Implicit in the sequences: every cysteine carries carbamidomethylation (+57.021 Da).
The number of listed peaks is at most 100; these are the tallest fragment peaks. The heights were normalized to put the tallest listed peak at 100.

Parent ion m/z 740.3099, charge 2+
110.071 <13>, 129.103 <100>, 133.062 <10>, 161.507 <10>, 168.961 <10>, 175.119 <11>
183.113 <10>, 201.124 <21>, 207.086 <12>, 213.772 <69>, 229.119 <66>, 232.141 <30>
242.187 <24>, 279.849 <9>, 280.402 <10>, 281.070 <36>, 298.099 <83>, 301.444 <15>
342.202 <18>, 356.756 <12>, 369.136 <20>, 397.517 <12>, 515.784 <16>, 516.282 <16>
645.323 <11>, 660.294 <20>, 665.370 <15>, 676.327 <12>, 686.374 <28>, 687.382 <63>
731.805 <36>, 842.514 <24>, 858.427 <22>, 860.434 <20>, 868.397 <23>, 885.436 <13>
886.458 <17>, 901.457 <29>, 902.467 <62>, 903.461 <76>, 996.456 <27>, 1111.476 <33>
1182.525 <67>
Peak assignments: 298.099 b2, 1182.525 y10, 1111.476 y9, 232.141 y2, 996.456 y8, 868.397 y7, 660.294 y11²⁺, 369.136 b3, 110.071 imm. H, 175.119 y1
Proposed peptide: CHADQFTCLDGR
Est. probability: 0.99
Alternative assignments: none
PTMs: only the fixed ones; Formula: C59H90N20O21S2; Calculated mass: 1478.6031 Da; Error: +1.5 ppm; Share of listed intensity explained: 26%; Backbone bonds with an ion: 7 of 11; Source protein: Low-density lipoprotein receptor-related protein 2 (lrp2b, A0A8M9Q8X3); Position in protein: 2693-2704; Residues whose order the peaks leave open: F6-D10

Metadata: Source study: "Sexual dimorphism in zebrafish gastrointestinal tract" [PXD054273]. Organism of origin: Danio rerio. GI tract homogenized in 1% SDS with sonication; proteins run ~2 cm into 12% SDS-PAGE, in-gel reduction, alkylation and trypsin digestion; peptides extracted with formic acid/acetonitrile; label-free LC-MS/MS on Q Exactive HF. Recorded for this sample: material: gastrointestinal tract. The protein sample was treated with trypsin for digestion. The spectra come from Q Exactive HF, and fragmentation was by HCD.